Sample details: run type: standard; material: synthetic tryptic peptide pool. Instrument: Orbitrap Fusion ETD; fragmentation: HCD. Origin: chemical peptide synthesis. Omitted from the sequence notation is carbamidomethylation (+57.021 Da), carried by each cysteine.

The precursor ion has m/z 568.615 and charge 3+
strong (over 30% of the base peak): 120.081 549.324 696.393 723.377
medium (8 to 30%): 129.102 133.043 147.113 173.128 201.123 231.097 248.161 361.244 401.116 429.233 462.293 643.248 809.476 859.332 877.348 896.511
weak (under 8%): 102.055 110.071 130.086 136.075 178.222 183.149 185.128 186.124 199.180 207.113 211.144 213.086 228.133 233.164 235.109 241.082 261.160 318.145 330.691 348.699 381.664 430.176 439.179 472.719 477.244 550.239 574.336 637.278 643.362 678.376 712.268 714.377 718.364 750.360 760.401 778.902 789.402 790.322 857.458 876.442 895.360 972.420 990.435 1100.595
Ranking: {"EECGKGFSIFSTLTK": "almost certain, 99%"}
Modified residues: only the fixed ones
Molecular formula: C75H118N18O25S
Calculated mass: 1702.8236 Da
Matched intensity: 74%
Order not fixed by the main ion series: G4-K5, G6-F7
Fragment assignments:
147.113: y1 +K
248.161: y2 +T
361.244: y3 +L
462.293: y4 +T
549.324: y5 +S
696.393: y6 +F
348.699: y6^2
809.476: y7 +I
896.511: y8 +S
1100.595: y10 +GF
643.362: y12^2 +GK
723.377: y13^2 +C
895.360: b8
129.102: y1-18
130.086: y1-17
678.376: y6-18
714.377: y13-18^2
241.082: b2-18
401.116: b3-18
643.248: b6-18
790.322: b7-18
877.348: b8-18
439.179: b8-18^2
990.435: b9-18
102.055: a1
231.097: a2
173.128: int SI-28
186.124: int GK
201.123: int SI
207.113: int FS-28
233.164: int IF-28
235.109: int FS
261.160: int IF
120.081: imm. F
133.043: imm. C(cam)